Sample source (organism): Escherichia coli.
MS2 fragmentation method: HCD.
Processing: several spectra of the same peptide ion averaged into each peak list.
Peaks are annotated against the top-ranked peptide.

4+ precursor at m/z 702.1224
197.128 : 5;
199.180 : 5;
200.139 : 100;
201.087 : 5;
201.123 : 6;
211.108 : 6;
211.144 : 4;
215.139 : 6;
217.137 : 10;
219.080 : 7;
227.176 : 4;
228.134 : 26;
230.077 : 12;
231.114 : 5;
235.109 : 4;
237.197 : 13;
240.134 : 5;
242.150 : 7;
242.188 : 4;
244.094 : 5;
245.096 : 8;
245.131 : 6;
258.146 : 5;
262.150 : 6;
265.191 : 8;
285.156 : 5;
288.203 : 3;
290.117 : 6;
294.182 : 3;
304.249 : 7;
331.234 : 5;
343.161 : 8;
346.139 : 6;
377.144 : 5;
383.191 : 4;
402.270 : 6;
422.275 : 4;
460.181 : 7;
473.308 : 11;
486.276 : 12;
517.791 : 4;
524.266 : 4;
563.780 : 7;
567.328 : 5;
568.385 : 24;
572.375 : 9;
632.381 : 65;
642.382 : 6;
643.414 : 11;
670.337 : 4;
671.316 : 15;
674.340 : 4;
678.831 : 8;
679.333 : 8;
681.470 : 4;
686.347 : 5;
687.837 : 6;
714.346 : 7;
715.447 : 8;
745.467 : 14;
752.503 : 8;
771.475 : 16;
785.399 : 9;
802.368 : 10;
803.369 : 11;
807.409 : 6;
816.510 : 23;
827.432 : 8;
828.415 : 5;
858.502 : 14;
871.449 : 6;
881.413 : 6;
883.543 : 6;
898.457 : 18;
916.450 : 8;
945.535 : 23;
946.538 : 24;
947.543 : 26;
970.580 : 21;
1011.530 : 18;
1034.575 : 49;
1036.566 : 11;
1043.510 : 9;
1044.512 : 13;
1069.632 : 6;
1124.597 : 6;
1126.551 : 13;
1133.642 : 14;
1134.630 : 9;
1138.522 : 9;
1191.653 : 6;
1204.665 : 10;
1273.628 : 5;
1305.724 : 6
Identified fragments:
| m/z | ion |
|---|---|
| 632.381 | y5 |
| 745.467 | y6 +I |
| 816.510 | y7 +A |
| 947.543 | y8 +M |
| 1034.575 | y9 +S |
| 517.791 | y9 2+ |
| 1133.642 | y10 +V |
| 567.328 | y10 2+ |
| 1204.665 | y11 +A |
| 1305.724 | y12 +T |
| 228.134 | b2 +NL |
| 285.156 | b3 +G |
| 898.457 | b8 |
| 1011.530 | b9 +I |
| 1124.597 | b10 +I |
| 568.385 | y5-CH4SO |
| 681.470 | y6-CH4SO |
| 752.503 | y7-CH4SO |
| 883.543 | y8-CH4SO |
| 970.580 | y9-CH4SO |
| 1069.632 | y10-CH4SO |
| 211.108 | b2-NH3 |
| 881.413 | b8-NH3 |
| 828.415 | b15-NH3 2+ |
| 200.139 | a2 |
| 199.180 | II-CO internal |
| 211.144 | IP internal |
| 219.080 | SM internal |
| 227.176 | II internal |
| 230.077 | ND internal |
| 235.109 | FS internal |
| 240.134 | AVS-H2O internal |
| 242.188 | LK internal |
| 245.096 | PM(ox) internal |
| 258.146 | AVS internal |
| 290.117 | SMA internal |
| 343.161 | IND internal |
| 377.144 | NDF internal |
| 486.276 | PM(ox)LK internal |
| 1134.630 | y10 iso1 |
Putative peptide: NLGFSHLEIINDFTAVSMAIPM(ox)LKK, probability 99%
Chemical formula: C127H205N31O36S2
Intensity explained: 57%
Organism: Escherichia coli